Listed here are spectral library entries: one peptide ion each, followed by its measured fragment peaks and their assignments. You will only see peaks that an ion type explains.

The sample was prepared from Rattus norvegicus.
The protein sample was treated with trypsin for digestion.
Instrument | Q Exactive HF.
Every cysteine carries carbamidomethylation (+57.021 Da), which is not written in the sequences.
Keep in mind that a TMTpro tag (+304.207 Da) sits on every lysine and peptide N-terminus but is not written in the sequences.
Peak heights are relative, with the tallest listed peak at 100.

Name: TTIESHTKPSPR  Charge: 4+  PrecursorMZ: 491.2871
110.071[100] [Imm-H]
175.119[16] [y1]
197.103[5] [internal-SH-CO]
225.098[11] [internal-SH]
255.145[8] [y2-NH3]
305.215[28] [tag ion]
406.262[17] [b1]
456.257[52] [y4]
486.301[5] [y6-H2O(2+)]
489.300[18] [b2-H2O]
507.310[65] [b2]
592.401[7] [a3]
602.384[6] [b3-H2O]
620.394[26] [b3]
749.437[32] [b4]
818.457[12] [b5-H2O]
836.468[28] [b5]
888.559[26] [y5]
989.607[60] [y6]
1108.655[10] [y7-H2O]
1126.664[23] [y7]
1195.687[14] [y8-H2O]
1213.697[32] [y8]
1324.729[14] [y9-H2O]
1342.740[41] [y9]
1455.831[11] [y10]
1556.873[11] [y11]
1962.124[30] [precursor]
Certainty: very strong, 99%

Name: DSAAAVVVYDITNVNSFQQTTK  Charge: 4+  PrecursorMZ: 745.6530
120.081[14] [Imm-F]
136.076[11] [Imm-Y]
171.149[3] [internal-VV-CO]
199.144[3] [internal-VV]
214.119[3] [internal-NV]
216.098[5] [internal-TN]
242.150[2] [internal-AAV]
279.098[3] [internal-YD]
305.214[6] [tag ion]
315.166[3] [internal-TNV]
378.166[5] [internal-VYD]
451.320[31] [y1]
477.234[3] [internal-VVYD]
552.368[25] [y2]
578.310[7] [b3]
649.348[33] [b4]
653.415[24] [y3]
720.385[100] [b5]
763.463[6] [y4-H2O]
764.449[5] [y4-NH3]
781.474[14] [y4]
791.460[3] [a6]
819.453[86] [b6]
891.521[6] [y5-H2O]
892.506[5] [y5-NH3]
909.533[9] [y5]
918.522[46] [b7]
1017.590[17] [b8]
1056.601[4] [y6]
1143.632[4] [y7]
1239.656[5] [y8-H2O]
1257.675[8] [y8]
1295.682[5] [b10]
Certainty: very strong, 99%

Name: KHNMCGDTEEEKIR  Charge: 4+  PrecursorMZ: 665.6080
110.071[18] [Imm-H]
175.119[34] [y1]
305.215[12] [tag ion]
369.262[14] [b1(2+)]
849.549[16] [y4]
874.575[28] [b2]
978.591[29] [y5]
988.619[27] [b3]
1119.659[16] [b4]
1208.681[100] [y7]
1380.729[10] [y9]
1451.740[49] [b7]
1540.761[38] [y10]
1671.798[43] [y11]
1681.828[17] [b9]
1785.844[41] [y12]
1922.902[66] [y13]
2354.201[9] [b12-H2O]
Certainty: very strong, 99%

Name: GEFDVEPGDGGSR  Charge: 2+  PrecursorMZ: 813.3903
112.087[2] [Imm-R-NH3]
158.092[3] [y1-NH3]
175.119[10] [y1]
270.109[3] [internal-PGD]
305.214[6] [tag ion]
359.168[5] [y4-NH3]
362.236[5] [b1]
376.194[100] [y4]
463.284[2] [a2]
474.193[3] [y5-NH3]
491.221[3] [y5]
491.279[10] [b2]
610.350[3] [a3]
627.285[2] [y7-H2O]
628.268[13] [y7-NH3]
638.347[5] [b3]
645.295[76] [y7]
753.374[45] [b4]
774.338[7] [y8]
824.446[3] [a5]
852.442[18] [b5]
873.406[30] [y9]
953.490[3] [a6]
981.485[19] [b6]
982.488[22] [b6 13C]
988.433[3] [y10]
989.438[4] [y10 13C]
1135.498[13] [y11]
1250.586[16] [b9]
1264.546[4] [y12]
Certainty: very strong, 99%

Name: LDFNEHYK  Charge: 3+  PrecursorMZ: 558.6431
110.071[100] [Imm-H]
120.081[16] [Imm-F]
136.076[7] [Imm-Y]
249.098[3] [internal-EH-H2O]
262.119[2] [internal-FN]
267.109[4] [internal-EH]
273.135[4] [internal-HY-CO]
301.130[4] [internal-HY]
305.215[11] [tag ion]
390.304[3] [a1]
418.299[13] [b1]
451.320[45] [y1]
533.326[35] [b2]
614.384[61] [y2]
652.400[4] [a3]
680.395[19] [b3]
751.442[28] [y3]
766.443[5] [a4]
794.437[34] [b4]
862.474[4] [y4-H2O]
880.486[3] [y4]
895.485[15] [a5]
923.480[54] [b5]
994.529[4] [y5]
1032.544[7] [a6]
1060.538[14] [b6]
1141.596[6] [y6]
1223.601[3] [b7]
1256.624[4] [y7]
1673.915[11] [precursor]
Certainty: very strong, 99%